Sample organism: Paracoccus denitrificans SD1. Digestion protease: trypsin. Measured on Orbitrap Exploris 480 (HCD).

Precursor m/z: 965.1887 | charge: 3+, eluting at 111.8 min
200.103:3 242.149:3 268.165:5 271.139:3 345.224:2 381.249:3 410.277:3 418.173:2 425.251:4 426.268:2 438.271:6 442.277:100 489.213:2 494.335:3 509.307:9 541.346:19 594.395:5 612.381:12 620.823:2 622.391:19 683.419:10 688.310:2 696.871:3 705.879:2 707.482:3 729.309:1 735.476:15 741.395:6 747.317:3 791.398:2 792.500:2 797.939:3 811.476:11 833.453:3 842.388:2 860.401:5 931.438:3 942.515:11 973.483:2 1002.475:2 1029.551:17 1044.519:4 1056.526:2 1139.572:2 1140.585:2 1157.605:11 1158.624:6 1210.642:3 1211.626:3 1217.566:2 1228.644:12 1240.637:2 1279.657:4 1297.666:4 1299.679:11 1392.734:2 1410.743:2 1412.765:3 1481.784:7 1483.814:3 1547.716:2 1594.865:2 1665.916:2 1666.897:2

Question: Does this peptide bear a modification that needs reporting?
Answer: None.

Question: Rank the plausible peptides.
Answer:
1. AGLPVALIGSSDESLALAAQSMQAAVPGLR (99%)

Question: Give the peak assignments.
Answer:
int(AQ) 200.103
b3 242.149
int(GLP) 268.165
int(AAQ) 271.139
y3 345.224
int(LPVA) 381.249
a5 410.277
int(AQSM) 418.173
y4-NH3 425.251
b5 438.271
y4 442.277
int(PVALI) 494.335
b6 509.307
y5 541.346
a7 594.395
y6 612.381
b7 622.391
y7 683.419
a8 707.482
b8 735.476
b9 792.500
y8 811.476
y17-H2O++ 833.453
y9 942.515
y10 1029.551
y11-NH3 1140.585
y11 1157.605
y12-NH3 1211.626
y12 1228.644
b14-H2O 1279.657
b14 1297.666
y13 1299.679
b15-H2O 1392.734
b15 1410.743
y14 1412.765
b16 1481.784
y15 1483.814
b17 1594.865
b18 1665.916
y17-NH3 1666.897

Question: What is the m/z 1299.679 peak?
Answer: For m/z 1299.679, the assignment is y13: the last 13 residues (AAQSMQAAVPGLR), charge 1+.

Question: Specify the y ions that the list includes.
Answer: y3, y4, y5, y6, y7, y8, y9, y10, y11, y12, y13, y14 and y15.